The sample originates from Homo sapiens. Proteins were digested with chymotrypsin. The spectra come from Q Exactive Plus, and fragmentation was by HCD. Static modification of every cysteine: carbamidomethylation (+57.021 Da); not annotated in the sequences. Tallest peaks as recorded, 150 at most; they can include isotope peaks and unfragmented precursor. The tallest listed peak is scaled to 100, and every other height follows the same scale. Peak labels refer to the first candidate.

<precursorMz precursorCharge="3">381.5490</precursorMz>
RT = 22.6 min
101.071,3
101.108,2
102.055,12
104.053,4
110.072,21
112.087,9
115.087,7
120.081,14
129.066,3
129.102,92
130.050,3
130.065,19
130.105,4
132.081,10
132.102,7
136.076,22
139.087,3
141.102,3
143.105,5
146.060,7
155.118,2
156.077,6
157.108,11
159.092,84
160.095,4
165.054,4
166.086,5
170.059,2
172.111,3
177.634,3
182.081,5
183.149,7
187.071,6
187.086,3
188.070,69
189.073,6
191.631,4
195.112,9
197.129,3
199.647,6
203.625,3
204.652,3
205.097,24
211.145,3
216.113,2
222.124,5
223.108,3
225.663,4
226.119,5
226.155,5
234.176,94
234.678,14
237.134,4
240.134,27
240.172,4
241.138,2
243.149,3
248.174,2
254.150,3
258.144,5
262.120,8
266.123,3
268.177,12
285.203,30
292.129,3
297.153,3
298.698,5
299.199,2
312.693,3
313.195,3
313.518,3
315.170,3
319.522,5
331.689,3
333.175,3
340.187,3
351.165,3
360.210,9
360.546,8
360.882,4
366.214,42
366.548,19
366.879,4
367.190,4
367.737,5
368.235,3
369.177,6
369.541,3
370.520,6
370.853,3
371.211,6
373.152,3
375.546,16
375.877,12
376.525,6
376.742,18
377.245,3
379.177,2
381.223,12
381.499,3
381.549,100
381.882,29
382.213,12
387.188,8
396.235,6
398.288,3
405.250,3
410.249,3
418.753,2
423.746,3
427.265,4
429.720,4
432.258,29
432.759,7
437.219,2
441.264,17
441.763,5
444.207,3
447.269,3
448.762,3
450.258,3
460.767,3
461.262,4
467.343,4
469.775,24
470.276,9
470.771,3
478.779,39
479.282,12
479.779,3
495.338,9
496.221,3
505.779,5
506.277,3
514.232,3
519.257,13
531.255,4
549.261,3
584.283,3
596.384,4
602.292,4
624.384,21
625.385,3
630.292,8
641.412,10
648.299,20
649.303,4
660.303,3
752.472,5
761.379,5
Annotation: [(205.097, "y(1)+ +W"), (262.120, "y(2)+ +G"), (519.257, "y(4)+ +KE"), (648.299, "y(5)+ +E"), (761.379, "y(6)+ +L"), (429.720, "y(7)++ +P"), (285.203, "b(2)+ +RK"), (143.105, "b(2)++"), (191.631, "b(3)++ +P"), (495.338, "b(4)+ +L"), (248.174, "b(4)++"), (624.384, "b(5)+ +E"), (312.693, "b(5)++"), (752.472, "b(6)+ +K"), (376.742, "b(6)++"), (441.264, "b(7)++ +E"), (469.775, "b(8)++ +G"), (187.086, "y(1)-H2O+"), (373.152, "y(3)-H2O+"), (630.292, "y(5)-H2O+"), (268.177, "b(2)-NH3+"), (367.737, "b(6)-H2O++"), (432.258, "b(7)-H2O++"), (460.767, "b(8)-H2O++"), (461.262, "b(8)-NH3++"), (467.343, "a(4)+"), (596.384, "a(5)+"), (375.546, "precursor-H2O+++"), (381.549, "precursor+++"), (340.187, "int(PLE)"), (369.177, "int(EKE-H2O)"), (387.188, "int(EKE)"), (444.207, "int(EKEG)"), (101.108, "imm(K)"), (102.055, "imm(E)"), (112.087, "imm(R-NH3)"), (159.092, "imm(W)"), (160.095, "imm(W) 13C"), (368.235, "b(6)-H2O++ 13C"), (375.877, "precursor-H2O+++ 13C"), (377.245, "b(6)++ 13C"), (381.882, "precursor+++ 13C"), (382.213, "precursor+++ 13C2"), (432.759, "b(7)-H2O++ 13C"), (441.763, "b(7)++ 13C"), (470.276, "b(8)++ 13C"), (625.385, "b(5)+ 13C"), (649.303, "y(5)+ 13C")]
Best candidate: RKPLEKEGW (confidence 99%)
Chemical formula: C52H83N15O14
Error: +0.7 ppm
Matched intensity: 42%
From protein: Catenin delta-1 (CTNND1, O60716)
Residues: 836-844
Protein's organism: Homo sapiens
Residues whose order the peaks leave open: R1-K2